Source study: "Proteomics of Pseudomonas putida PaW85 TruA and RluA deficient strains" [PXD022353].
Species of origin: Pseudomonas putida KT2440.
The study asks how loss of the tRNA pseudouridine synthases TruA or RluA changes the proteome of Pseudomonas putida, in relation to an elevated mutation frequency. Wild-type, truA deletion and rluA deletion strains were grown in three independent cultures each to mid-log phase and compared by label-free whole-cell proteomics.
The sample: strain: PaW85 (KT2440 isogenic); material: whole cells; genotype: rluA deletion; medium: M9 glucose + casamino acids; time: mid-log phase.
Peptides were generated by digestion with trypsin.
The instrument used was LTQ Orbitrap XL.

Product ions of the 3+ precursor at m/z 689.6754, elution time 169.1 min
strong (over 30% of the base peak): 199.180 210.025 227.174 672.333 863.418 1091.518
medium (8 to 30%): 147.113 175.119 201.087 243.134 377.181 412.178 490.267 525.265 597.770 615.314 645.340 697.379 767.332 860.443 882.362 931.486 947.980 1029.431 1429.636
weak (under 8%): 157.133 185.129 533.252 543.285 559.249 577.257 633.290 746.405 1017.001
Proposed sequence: ILDPAKTEVAFN[+0.9840]STWMDK
Match probability: 0.90
Modifications: deamidation on N12 | Molecular formula: C93H143N21O30S | Calculated mass: 2066.0030 Da | Precursor mass error: +0.6 ppm | Share of listed intensity explained: 36% | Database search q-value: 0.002 | Source protein: Tyrosine--tRNA ligase (tyrS, Q88QQ2) | Taxon: Pseudomonas putida | Observed mass: 2066.004 Da | Order taken from the database: P4-K6, T7-A10, S13-D17
Interpreted peaks: y1 (147.113), y6 (767.332), y7 (882.362), y8 (1029.431), y12 (1429.636), y15 2+ (863.418), b2 (227.174), a2 (199.180)